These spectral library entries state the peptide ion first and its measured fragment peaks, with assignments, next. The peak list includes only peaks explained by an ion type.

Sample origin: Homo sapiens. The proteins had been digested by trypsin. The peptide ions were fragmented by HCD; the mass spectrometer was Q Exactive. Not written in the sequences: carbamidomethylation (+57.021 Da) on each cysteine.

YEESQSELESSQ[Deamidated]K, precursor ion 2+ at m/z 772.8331
101.071 4 "Q immonium" / 102.055 7 "E immonium" / 129.102 4 "y_1-H2O" / 130.086 3 "y_1-NH3" / 136.075 91 "Y immonium" / 147.113 7 "y_1" / 189.087 2 "internal-ES-CO" / 198.087 3 "internal-SQ-H2O" /
199.071 6 "internal-ES-H2O" / 216.098 8 "internal-SQ" / 217.082 5 "internal-ES" / 231.097 2 "internal-EE-CO" / 241.082 4 "internal-EE-H2O" / 243.134 1 "internal-EL" / 258.144 3 "y_2-H2O" / 259.092 7 "internal-EE" /
265.118 100 "a_2" / 275.102 2 "b_2-H2O" / 276.155 4 "y_2" / 293.113 81 "b_2" / 327.129 9 "internal-ESQ-H2O" / 328.113 5 "internal-EES-H2O" / 330.165 3 "internal-SEL" / 345.140 5 "internal-ESQ" /
346.123 3 "internal-EES" / 363.187 12 "y_3" / 394.161 2 "a_3" / 404.144 2 "b_3-H2O" / 422.155 18 "b_3" / 432.172 2 "internal-ESQS" / 432.208 3 "y_4-H2O" / 450.218 35 "y_4" /
459.208 2 "internal-SELE" / 491.176 5 "b_4-H2O" / 509.187 5 "b_4" / 509.736 3 "y_9-H2O(2+)" / 553.746 2 "y_10-NH3(2+)" / 561.253 5 "y_5-H2O" / 579.260 27 "y_5" / 619.235 2 "b_5-H2O" /
637.246 2 "b_5" / 692.344 30 "y_6" / 803.374 4 "y_7-H2O" / 821.386 22 "y_7" / 890.410 5 "y_8-H2O" / 908.418 77 "y_8" / 1018.468 5 "y_9-H2O" / 1019.451 16 "y_9-NH3" /
1036.477 23 "y_9" / 1105.497 6 "y_10-H2O" / 1123.508 66 "y_10" / 1234.541 18 "y_11-H2O" / 1252.551 70 "y_11" / 1363.579 5 "y_12-H2O" / 1381.596 12 "y_12"
Match confidence: 99%

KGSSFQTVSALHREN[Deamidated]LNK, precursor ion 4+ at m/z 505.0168
101.071 19 "Q immonium" / 110.071 17 "H immonium" / 120.081 43 "F immonium" / 129.102 60 "y_1-H2O" / 130.086 20 "y_1-NH3" / 131.081 7 "y_2(2+)" / 147.112 35 "y_1" / 157.133 11 "internal-AL-CO" /
159.076 6 "internal-SA" / 173.128 19 "internal-TV-CO" / 185.129 7 "internal-AL" / 201.123 7 "internal-TV" / 244.129 7 "y_2-NH3" / 261.155 18 "y_2" / 318.160 7 "b_6(2+)" / 342.176 11 "b_4-H2O" /
359.679 8 "b_7-H2O(2+)" / 360.189 12 "b_4" / 368.685 5 "b_7(2+)" / 374.239 22 "y_3" / 456.238 15 "y_7(2+)" / 479.259 4 "a_5" / 489.244 8 "b_5-H2O" / 507.255 33 "b_5" /
512.780 16 "y_8(2+)" / 538.237 9 "internal-HREN[Deamidated]" / 548.298 17 "y_9(2+)" / 582.808 10 "y_10-H2O(2+)" / 583.305 10 "y_10-NH3(2+)" / 591.813 100 "y_10(2+)" / 635.312 21 "b_6" / 641.347 21 "y_11(2+)" /
682.862 6 "y_12-H2O(2+)" / 691.872 19 "y_12(2+)" / 718.349 22 "b_7-H2O" / 719.337 9 "b_7-NH3" / 736.361 24 "b_7" / 747.387 8 "y_13-NH3(2+)" / 774.407 10 "y_6" / 894.447 5 "y_7-NH3" /
911.468 15 "y_7" / 1024.549 6 "y_8" / 1182.620 7 "y_10"
Match confidence: 95%

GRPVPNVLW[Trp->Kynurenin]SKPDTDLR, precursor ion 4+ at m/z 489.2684
158.092 2 "y_1-NH3" / 169.133 5 "internal-PV-CO" / 175.119 10 "y_1" / 185.165 4 "internal-VL-CO" / 186.123 1 "internal-NV-CO" / 197.103 6 "b_2-NH3" / 197.128 3 "internal-PV" / 198.124 4 "internal-SK-H2O" /
212.103 14 "internal-PN" / 213.159 3 "internal-VL" / 214.119 1 "internal-NV" / 214.129 6 "b_2" / 216.134 11 "internal-SK" / 250.118 3 "internal-W[Trp->Kynurenin]S-CO" / 254.155 15 "b_5(2+)" / 271.176 1 "y_2-NH3" /
278.113 11 "internal-W[Trp->Kynurenin]S" / 288.202 69 "y_2" / 304.165 7 "internal-LW[Trp->Kynurenin]" / 311.175 11 "b_6(2+)" / 352.197 1 "b_7-NH3(2+)" / 358.681 9 "y_6(2+)" / 360.710 9 "b_7(2+)" / 382.255 17 "a_4" /
391.197 3 "internal-LW[Trp->Kynurenin]S" / 403.229 3 "y_3" / 408.224 2 "internal-PVPN" / 410.250 50 "b_4" / 422.729 6 "y_7(2+)" / 429.161 5 "internal-PDTD" / 466.245 5 "y_8(2+)" / 504.276 15 "y_4" /
552.768 14 "y_9-NH3(2+)" / 561.280 7 "y_9(2+)" / 593.349 11 "a_6" / 608.815 2 "y_10-H2O(2+)" / 617.824 10 "y_10(2+)" / 619.303 6 "y_5" / 621.345 81 "b_6" / 692.419 25 "a_7" /
699.331 3 "y_6-NH3" / 703.388 4 "b_7-NH3" / 716.355 100 "y_6" / 720.413 25 "b_7" / 724.378 1 "y_12(2+)" / 844.450 10 "y_7" / 913.471 2 "y_8-H2O" / 931.481 37 "y_8" /
1104.532 1 "y_9-NH3" / 1121.554 4 "y_9"
Match confidence: 90%

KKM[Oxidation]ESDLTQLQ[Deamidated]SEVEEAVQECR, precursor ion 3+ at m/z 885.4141
101.071 11 "Q immonium" / 102.055 9 "E immonium" / 129.102 23 "b_2(2+)" / 175.119 13 "y_1" / 197.129 7 "internal-LT-H2O" / 199.071 6 "internal-ES-H2O" / 201.123 9 "internal-DL-CO" / 215.139 6 "internal-LT" /
217.081 11 "internal-ES" / 229.118 9 "internal-DL" / 230.113 12 "internal-TQ" / 242.149 4 "internal-QL" / 243.134 8 "internal-LQ[Deamidated]" / 316.149 7 "internal-SDL" / 328.114 5 "internal-Q[Deamidated]SE-H2O" / 335.149 20 "y_2" /
343.197 5 "internal-LTQ" / 346.124 4 "internal-Q[Deamidated]SE" / 464.192 19 "y_3" / 530.258 7 "b_9-H2O(2+)" / 539.266 13 "b_9(2+)" / 574.237 5 "y_4-H2O" / 575.221 6 "y_4-NH3" / 592.250 43 "y_4" /
595.808 11 "b_10(2+)" / 660.328 12 "b_11(2+)" / 691.318 39 "y_5" / 694.837 7 "b_12-H2O(2+)" / 703.844 10 "b_12(2+)" / 735.336 6 "b_6" / 759.359 10 "b_13-H2O(2+)" / 762.354 47 "y_6" /
768.365 14 "b_13(2+)" / 817.898 6 "b_14(2+)" / 848.415 9 "b_7" / 873.391 4 "y_7-H2O" / 882.420 4 "b_15(2+)" / 891.397 52 "y_7" / 931.456 8 "b_8-H2O" / 949.464 11 "b_8" /
982.466 6 "b_17(2+)" / 1002.424 9 "y_8-H2O" / 1020.439 100 "y_8" / 1077.523 17 "b_9" / 1119.507 53 "y_9" / 1190.612 6 "b_10" / 1230.550 5 "y_10-H2O" / 1248.549 18 "y_10" /
1317.577 4 "y_11-H2O" / 1318.572 5 "y_11-H2O 13C" / 1335.584 47 "y_11" / 1446.610 6 "y_12-H2O" / 1464.623 22 "y_12" / 1577.708 7 "y_13"
Match confidence: 99%

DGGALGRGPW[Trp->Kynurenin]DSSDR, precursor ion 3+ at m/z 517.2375
101.071 6 "internal-GA-CO" / 112.087 3 "R-NH3 immonium" / 129.066 3 "internal-GA" / 145.061 13 "a_2" / 158.092 4 "y_1-NH3" / 173.055 27 "b_2" / 175.119 37 "y_1" / 186.087 3 "internal-GGA" /
212.067 3 "b_3-H2O" / 230.077 52 "b_3" / 273.119 7 "y_2-NH3" / 283.103 4 "b_4-H2O" / 301.114 16 "b_4" / 327.213 2 "internal-LGR" / 377.177 2 "y_3" / 433.684 2 "y_7(2+)" /
464.209 25 "y_4" / 531.732 2 "y_9-NH3(2+)" / 540.245 4 "y_9(2+)" / 559.749 3 "y_10-H2O(2+)" / 568.756 100 "y_10(2+)" / 577.221 2 "internal-PW[Trp->Kynurenin]DSS" / 579.235 10 "y_5" / 616.292 4 "y_11-H2O(2+)" /
616.786 3 "y_11-NH3(2+)" / 625.298 91 "y_11(2+)" / 660.816 26 "y_12(2+)" / 689.327 32 "y_13(2+)" / 717.837 6 "y_14(2+)" / 769.308 3 "y_6" / 866.357 3 "y_7" / 923.383 13 "y_8" /
1119.479 3 "y_10-NH3"
Match confidence: 90%